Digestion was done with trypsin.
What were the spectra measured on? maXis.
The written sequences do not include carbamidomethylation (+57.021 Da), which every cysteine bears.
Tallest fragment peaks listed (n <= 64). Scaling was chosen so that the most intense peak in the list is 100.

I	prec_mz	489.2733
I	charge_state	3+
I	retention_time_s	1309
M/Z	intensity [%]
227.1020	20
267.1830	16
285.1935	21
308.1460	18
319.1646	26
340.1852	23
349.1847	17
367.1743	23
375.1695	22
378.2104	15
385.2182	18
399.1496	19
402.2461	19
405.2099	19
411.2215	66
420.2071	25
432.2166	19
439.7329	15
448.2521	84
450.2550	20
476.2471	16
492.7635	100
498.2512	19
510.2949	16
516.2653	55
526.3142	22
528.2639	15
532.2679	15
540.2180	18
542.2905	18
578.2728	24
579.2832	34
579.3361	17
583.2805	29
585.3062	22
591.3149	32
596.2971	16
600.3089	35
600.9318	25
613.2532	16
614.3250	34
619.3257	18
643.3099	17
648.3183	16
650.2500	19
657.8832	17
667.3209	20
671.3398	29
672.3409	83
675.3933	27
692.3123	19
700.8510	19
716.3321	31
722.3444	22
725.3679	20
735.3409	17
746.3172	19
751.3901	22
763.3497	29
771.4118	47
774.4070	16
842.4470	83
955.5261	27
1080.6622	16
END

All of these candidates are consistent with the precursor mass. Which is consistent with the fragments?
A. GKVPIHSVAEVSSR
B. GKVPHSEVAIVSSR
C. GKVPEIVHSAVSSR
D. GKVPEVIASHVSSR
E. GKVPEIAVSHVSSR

It is E, GKVPEIAVSHVSSR. Counting the matched b and y ions gives 5 for A, 4 for B, 6 for C, 7 for D and 9 for E.

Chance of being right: 99%
Explained peaks: 267.1830 [b3-H2O], 285.1935 [b3], 340.1852 [int(PEI)], 349.1847 [y3], 411.2215 [int(PEIA)], 448.2521 [y4], 510.2949 [int(PEIAV)], 585.3062 [y5], 591.3149 [y11++], 672.3409 [y6], 771.4118 [y7], 842.4470 [y8], 955.5261 [y9]